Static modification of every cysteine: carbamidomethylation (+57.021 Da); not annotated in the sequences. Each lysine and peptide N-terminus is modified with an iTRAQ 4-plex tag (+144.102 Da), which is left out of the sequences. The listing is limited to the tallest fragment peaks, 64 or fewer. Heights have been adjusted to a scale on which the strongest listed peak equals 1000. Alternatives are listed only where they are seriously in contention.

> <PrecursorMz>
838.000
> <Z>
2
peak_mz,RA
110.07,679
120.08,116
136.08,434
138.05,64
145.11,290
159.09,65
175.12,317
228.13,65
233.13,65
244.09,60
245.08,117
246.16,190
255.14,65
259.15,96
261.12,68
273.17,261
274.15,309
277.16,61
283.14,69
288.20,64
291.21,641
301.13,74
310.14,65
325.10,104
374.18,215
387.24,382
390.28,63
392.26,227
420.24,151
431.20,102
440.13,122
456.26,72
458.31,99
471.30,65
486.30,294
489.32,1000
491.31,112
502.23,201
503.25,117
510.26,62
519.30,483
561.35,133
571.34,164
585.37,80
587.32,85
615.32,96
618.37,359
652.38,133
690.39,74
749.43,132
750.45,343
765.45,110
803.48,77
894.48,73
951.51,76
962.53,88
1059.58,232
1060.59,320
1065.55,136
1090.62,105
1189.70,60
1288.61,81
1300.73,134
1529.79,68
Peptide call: ELVVSSIIEGNVK
Confidence: 99%
Also possible: none close
PTMs: only the fixed ones
Elemental formula: C69[13C]6H131N17[15N]2O23
Bond coverage: 9 of 12
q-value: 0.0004
Source protein: Leucine rich repeat containing 37 (Lrrc37, A2A9H6)
Protein's organism: Mus musculus
Neutral mass: 1673.985 Da
Assignments:
y1 291.21
y2 390.28
y4 561.35
y5 690.39
y6 803.48
y9 1090.62
y10 1189.70
b1 274.15
b2 387.24
b3 486.30
b4 585.37
a1 246.16
a3 458.31
tag ion 145.11

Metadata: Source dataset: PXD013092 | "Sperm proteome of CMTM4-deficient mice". This one is from Mus musculus. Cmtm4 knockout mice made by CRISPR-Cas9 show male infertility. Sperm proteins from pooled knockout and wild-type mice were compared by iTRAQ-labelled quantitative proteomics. The sample: material: sperm; itraq mix: Cmtm4 knockout and wild type. The peptides result from digestion with trypsin. Acquisition instrument: Q Exactive.